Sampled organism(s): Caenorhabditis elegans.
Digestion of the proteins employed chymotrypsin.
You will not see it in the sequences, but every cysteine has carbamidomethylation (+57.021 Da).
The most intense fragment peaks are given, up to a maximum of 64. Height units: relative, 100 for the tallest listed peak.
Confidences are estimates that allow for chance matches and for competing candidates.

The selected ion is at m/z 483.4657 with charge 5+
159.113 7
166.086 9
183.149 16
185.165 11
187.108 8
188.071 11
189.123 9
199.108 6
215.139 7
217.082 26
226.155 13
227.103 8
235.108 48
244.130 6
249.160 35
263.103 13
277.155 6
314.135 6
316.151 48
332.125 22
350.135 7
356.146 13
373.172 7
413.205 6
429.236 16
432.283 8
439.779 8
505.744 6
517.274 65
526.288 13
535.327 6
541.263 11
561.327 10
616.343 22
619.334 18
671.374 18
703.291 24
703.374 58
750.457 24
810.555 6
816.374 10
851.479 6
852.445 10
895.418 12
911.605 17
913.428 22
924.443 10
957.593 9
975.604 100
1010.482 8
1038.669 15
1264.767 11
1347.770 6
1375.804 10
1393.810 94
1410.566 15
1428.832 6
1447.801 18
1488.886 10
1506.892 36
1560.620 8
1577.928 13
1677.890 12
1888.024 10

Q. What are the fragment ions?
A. 535.327 is y4, 750.457 is y6 +SK, 439.779 is y7²⁺ +K, 975.604 is y8 +P, 1347.770 is y11 +EKD, 1677.890 is y14 +TND, 1888.024 is y16 +PL, 217.082 is b2 +TD, 316.151 is b3 +V, 429.236 is b4 +L, 526.288 is b5 +P, 215.139 is y2-CH4SO, 911.605 is y8-CH4SO, 957.593 is y8-H2O, 373.172 is internal DEK, 541.263 is internal PLTND

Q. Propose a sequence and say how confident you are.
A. TDVLPPLTNDEKDPKSKKKLM(ox)
Conf.: 99%